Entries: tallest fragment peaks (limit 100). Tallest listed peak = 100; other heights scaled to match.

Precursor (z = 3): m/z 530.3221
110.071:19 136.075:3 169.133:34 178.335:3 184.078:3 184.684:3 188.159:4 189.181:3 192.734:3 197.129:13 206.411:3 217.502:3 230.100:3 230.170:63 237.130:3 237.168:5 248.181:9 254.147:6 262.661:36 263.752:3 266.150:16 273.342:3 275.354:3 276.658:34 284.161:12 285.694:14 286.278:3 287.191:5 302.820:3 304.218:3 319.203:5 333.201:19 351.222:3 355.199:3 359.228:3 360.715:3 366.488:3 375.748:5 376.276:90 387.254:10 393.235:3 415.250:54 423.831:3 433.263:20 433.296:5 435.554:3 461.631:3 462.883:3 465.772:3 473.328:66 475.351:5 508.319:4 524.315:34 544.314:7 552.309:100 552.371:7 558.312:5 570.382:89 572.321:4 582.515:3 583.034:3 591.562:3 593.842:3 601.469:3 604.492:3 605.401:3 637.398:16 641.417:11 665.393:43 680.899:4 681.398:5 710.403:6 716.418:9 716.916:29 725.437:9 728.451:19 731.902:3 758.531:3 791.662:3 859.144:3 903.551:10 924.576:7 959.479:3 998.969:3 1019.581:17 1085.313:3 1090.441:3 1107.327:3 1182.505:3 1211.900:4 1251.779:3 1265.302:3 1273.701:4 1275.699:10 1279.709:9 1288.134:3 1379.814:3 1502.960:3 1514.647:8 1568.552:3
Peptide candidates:
#1 [TMT6plex]-GQHLPVSAPPK[TMT6plex]	firm, 99%
Formula: C67[13C]8H123N17[15N]2O18; Calculated mass: 1587.9503 Da; Explained intensity: 66%; Backbone bonds with an ion: 9 of 10; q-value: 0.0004; Species: Mus musculus; Observed mass: 1587.944 Da; Order not shown by the fragments: P5-V6
Matched peaks: 376.276 is y1, 473.328 is y2, 237.168 is y2++, 570.382 is y3, 285.694 is y3++, 641.417 is y4, 728.451 is y5, 924.576 is y7, 287.191 is b1, 415.250 is b2, 552.309 is b3, 276.658 is b3++, 665.393 is b4, 333.201 is b4++, 1019.581 is b8, 552.371 is y3-H2O, 465.772 is b7-H2O++, 387.254 is a2, 637.398 is a4, 169.133 is internal PV-CO, 197.129 is internal PV, 266.150 is internal APP, 284.161 is internal PVS, 355.199 is internal PVSA, 110.071 is immonium H, 230.170 is cleaved tag

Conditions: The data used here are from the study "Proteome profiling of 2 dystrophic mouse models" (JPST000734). Material from Mus musculus was analysed. The enzyme used for digestion was trypsin. Acquired on Q Exactive with HCD.